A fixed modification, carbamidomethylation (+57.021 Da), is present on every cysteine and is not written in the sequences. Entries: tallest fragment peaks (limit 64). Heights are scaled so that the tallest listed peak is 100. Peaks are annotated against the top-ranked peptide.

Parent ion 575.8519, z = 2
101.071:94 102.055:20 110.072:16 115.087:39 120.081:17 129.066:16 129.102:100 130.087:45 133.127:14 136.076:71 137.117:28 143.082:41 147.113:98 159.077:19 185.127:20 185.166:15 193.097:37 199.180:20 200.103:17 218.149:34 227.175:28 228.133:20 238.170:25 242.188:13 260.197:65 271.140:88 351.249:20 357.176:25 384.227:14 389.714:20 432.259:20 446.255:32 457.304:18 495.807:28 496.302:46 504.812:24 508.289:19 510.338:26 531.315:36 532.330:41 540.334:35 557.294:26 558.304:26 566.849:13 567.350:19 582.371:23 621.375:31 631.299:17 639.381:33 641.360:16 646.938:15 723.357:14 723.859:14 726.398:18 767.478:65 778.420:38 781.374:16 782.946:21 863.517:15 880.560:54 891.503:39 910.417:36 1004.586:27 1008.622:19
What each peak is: 147.11 (y1); 260.20 (y2); 510.34 (y4); 639.38 (y5); 767.48 (y6); 880.56 (y7); 1008.62 (y8); 504.81 (y8++); 540.33 (y9++); 143.08 (b2); 271.14 (b3); 384.23 (b4); 641.36 (b6); 778.42 (b7); 389.71 (b7++); 891.50 (b8); 446.26 (b8++); 1004.59 (b9); 129.10 (y1-H2O); 130.09 (y1-NH3); 242.19 (y2-H2O); 621.38 (y5-H2O); 495.81 (y8-H2O++); 496.30 (y8-NH3++); 115.09 (a2); 566.85 (parent-H2O++); 199.18 (int(LL-CO)); 200.10 (int(AQ)); 227.18 (int(LL)); 508.29 (int(IKEH)); 101.07 (imm. Q); 102.06 (imm. E); 110.07 (imm. H)
Plausible peptides:
- AAQIKEHLLK (0.99)
Mods: none; Elemental formula: C52H91N15O14; Calculated mass: 1149.6870 Da; Precursor error: +2.0 ppm; Matched intensity: 63%; Protein: Translation initiation factor eIF2B subunit epsilon (EIF2B5, Q13144); Species: Homo sapiens

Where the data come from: The biological source of the sample is Homo sapiens. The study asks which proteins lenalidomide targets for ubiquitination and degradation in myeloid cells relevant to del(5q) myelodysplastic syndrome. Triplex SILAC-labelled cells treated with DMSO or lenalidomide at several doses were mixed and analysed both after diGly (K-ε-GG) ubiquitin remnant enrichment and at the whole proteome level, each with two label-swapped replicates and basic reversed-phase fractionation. Proteins were subjected to digestion with trypsin. Fragmentation method: HCD.